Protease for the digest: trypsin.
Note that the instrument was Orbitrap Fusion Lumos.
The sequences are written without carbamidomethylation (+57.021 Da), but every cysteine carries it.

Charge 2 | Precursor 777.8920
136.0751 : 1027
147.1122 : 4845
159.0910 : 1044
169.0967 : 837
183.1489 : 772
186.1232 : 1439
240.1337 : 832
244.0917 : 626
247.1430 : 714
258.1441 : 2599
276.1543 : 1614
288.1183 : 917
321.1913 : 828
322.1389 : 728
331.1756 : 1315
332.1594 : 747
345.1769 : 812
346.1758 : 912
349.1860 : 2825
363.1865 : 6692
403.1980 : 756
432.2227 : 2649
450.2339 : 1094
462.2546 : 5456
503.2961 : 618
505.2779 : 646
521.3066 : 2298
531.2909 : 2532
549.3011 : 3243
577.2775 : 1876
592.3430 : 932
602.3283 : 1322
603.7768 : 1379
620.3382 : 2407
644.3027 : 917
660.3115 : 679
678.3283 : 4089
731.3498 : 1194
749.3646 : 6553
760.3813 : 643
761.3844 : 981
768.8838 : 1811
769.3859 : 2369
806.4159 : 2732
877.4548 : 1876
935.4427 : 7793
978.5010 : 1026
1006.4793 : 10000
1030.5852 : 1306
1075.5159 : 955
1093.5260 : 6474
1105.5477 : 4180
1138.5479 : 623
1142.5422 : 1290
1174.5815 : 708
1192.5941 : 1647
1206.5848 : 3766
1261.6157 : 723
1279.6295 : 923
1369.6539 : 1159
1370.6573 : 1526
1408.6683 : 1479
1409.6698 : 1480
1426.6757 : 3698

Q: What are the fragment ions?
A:
imm. Y: 136.0751
y1+: 147.1122
imm. W: 159.0910
b2-NH3+: 169.0967
b2+: 186.1232
y2-H2O+: 258.1441
y2+: 276.1543
internal ATD: 288.1183
a3+: 321.1913
internal GYT: 322.1389
b3-H2O+: 331.1756
b3-NH3+: 332.1594
y3-H2O+: 345.1769
b3+: 349.1860
y3+: 363.1865
b4-H2O+: 432.2227
b4+: 450.2339
y4+: 462.2546
a5+: 521.3066
b5-H2O+: 531.2909
b5+: 549.3011
y5+: 577.2775
a6+: 592.3430
b6-H2O+: 602.3283
b6+: 620.3382
y6-H2O+: 660.3115
y6+: 678.3283
y7-H2O+: 731.3498
y7+: 749.3646
precursor-H2O++: 768.8838
precursor-H2O++ 13C: 769.3859
b7+: 806.4159
b8+: 877.4548
y8+: 935.4427
b9+: 978.5010
y9+: 1006.4793
b10-H2O+: 1075.5159
b10+: 1093.5260
y10+: 1105.5477
b11-H2O+: 1174.5815
b11+: 1192.5941
y11+: 1206.5848
b12-H2O+: 1261.6157
b12+: 1279.6295
y12+: 1369.6539
y12+ 13C: 1370.6573
b13+: 1408.6683
b13+ 13C: 1409.6698
y13+: 1426.6757

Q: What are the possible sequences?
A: KGYTVAWATDVSEK (confidence 0.99)

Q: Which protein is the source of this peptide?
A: Aminopeptidase (Fjoh_1152, A5FKT5), residues 266 to 279.

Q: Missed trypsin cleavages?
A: Yes, 1; the enzyme did not cut after K1.

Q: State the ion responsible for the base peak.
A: It is y9+ at m/z 1006.4793: the last 9 residues (AWATDVSEK), charge 1+.

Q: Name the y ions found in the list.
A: y1, y2, y3, y4, y5, y6, y7, y8, y9, y10, y11, y12 and y13.